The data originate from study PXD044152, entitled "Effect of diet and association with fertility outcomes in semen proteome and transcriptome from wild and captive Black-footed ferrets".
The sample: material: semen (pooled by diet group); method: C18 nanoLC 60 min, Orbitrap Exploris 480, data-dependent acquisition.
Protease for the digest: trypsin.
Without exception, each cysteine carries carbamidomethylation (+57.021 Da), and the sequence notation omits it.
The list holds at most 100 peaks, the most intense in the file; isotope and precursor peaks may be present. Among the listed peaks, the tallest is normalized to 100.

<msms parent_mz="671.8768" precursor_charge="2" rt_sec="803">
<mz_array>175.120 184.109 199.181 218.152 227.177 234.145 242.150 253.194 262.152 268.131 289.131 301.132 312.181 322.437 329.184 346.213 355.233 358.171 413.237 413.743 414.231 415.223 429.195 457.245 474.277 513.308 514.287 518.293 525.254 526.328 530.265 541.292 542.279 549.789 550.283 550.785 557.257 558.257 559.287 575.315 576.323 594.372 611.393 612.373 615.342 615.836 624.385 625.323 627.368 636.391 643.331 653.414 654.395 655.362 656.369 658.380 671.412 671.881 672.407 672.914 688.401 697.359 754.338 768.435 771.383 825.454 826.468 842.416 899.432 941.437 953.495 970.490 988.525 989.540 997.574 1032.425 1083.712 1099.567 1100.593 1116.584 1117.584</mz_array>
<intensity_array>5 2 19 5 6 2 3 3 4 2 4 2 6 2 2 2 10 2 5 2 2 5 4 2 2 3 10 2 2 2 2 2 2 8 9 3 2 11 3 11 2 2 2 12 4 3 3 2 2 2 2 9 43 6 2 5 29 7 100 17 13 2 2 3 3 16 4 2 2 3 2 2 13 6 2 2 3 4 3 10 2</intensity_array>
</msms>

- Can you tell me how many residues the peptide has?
  Its length is 11 residues.

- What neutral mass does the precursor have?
  A neutral mass of 1341.739 Da follows from (m/z − 1.00728) × 2.

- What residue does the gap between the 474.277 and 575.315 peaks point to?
  A gap of 101.038 fits threonine (T), residue mass 101.048.

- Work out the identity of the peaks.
  218.152	y2
346.213	y3
474.277	y4
575.315	y5
688.401	y6
825.454	y7
413.237	y7++
988.525	y8
1116.584	y9
615.342	y10++
227.177	b2
355.233	b3
518.293	b4
655.362	b5
768.435	b6
329.184	y3-NH3
457.245	y4-NH3
1099.567	y9-NH3
549.789	y9-H2O++
550.283	y9-NH3++
199.181	a2
627.368	a5
671.881	prec++
242.150	internal IQ
301.132	internal YH
358.171	internal TQQ
550.785	y9-NH3++ isotope
576.323	y5 isotope
656.369	b5 isotope
1117.584	y9 isotope

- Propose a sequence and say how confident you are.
  LIQYHLTQQAK
Confidence: 99%

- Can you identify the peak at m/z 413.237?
  The ion observed at m/z 413.237 is y7++. It represents the last 7 residues (HLTQQAK), charge 2+.

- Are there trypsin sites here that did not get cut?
  It has none.